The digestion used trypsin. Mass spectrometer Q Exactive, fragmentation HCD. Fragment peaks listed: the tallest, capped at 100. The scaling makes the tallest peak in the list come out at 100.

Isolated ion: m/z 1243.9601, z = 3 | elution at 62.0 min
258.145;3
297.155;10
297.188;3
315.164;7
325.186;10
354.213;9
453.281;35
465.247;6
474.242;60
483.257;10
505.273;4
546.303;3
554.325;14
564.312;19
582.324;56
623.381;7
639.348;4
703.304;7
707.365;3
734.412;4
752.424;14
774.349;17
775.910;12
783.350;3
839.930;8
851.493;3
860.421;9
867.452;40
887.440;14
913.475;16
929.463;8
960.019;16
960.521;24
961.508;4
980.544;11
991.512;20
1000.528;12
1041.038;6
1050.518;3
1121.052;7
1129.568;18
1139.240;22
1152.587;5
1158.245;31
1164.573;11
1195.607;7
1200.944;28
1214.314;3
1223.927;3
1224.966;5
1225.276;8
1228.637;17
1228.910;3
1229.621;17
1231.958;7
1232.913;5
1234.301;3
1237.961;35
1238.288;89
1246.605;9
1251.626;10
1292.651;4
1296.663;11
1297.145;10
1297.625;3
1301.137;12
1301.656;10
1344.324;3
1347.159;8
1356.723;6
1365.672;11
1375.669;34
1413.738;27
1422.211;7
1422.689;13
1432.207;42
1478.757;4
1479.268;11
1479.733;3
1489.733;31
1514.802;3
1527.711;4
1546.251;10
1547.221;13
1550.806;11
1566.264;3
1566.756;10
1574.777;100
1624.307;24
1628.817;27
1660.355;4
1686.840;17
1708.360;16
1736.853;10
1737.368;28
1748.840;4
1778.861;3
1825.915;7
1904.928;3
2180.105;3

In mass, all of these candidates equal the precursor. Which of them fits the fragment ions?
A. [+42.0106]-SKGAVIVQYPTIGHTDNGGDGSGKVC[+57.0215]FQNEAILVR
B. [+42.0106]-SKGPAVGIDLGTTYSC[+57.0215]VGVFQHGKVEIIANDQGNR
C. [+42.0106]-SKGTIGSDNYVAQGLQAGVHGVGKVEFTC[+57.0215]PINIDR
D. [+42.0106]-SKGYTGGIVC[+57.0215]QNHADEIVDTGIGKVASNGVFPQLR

The answer is B, [+42.0106]-SKGPAVGIDLGTTYSC[+57.0215]VGVFQHGKVEIIANDQGNR. b and y ions matched to peaks: 5 for A, 45 for B, 7 for C and 4 for D.

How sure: highly likely, 95%
Matched peaks: b2 at 258.145 | b3-H2O at 297.155 | b3 at 315.164 | GPAV internal at 325.186 | KGPA internal at 354.213 | b5-H2O at 465.247 | y4 at 474.242 | b5 at 483.257 | a6 at 554.325 | b6-H2O at 564.312 | b6 at 582.324 | b7 at 639.348 | y6 at 703.304 | y13^2 at 707.365 | b8-H2O at 734.412 | b8 at 752.424 | y7 at 774.349 | y14^2 at 775.910 | y15^2 at 839.930 | b9 at 867.452 | y8 at 887.440 | y16^2 at 913.475 | b10 at 980.544 | y18^2 at 991.512 | y9 at 1000.528 | y19^2 at 1041.038 | y20^2 at 1121.052 | y10 at 1129.568 | y32^3 at 1139.240 | y33^3 at 1158.245 | y21^2 at 1164.573 | y34^3 at 1200.944 | y11 at 1228.637 | precursor-H2O^3 at 1237.961 | precursor-NH3^3 at 1238.288 | b24^2 at 1251.626 | b25-NH3^2 at 1292.651 | b25^2 at 1301.137 | y24^2 at 1347.159 | y12 at 1356.723 | b26^2 at 1365.672 | y25^2 at 1375.669 | y13 at 1413.738 | b27^2 at 1422.211 | y26^2 at 1432.207 | b28^2 at 1478.757 | b28^2 M+1 at 1479.268 | b15 at 1489.733 | y28^2 at 1546.251 | y14 at 1550.806 | y29-NH3^2 at 1566.264 | y29-NH3^2 M+1 at 1566.756 | y29^2 at 1574.777 | y30^2 at 1624.307 | b31^2 at 1628.817 | y32^2 at 1708.360 | y33^2 at 1736.853 | y33^2 M+1 at 1737.368 | b17 at 1748.840 | y16 at 1825.915 | b19 at 1904.928 | b21 at 2180.105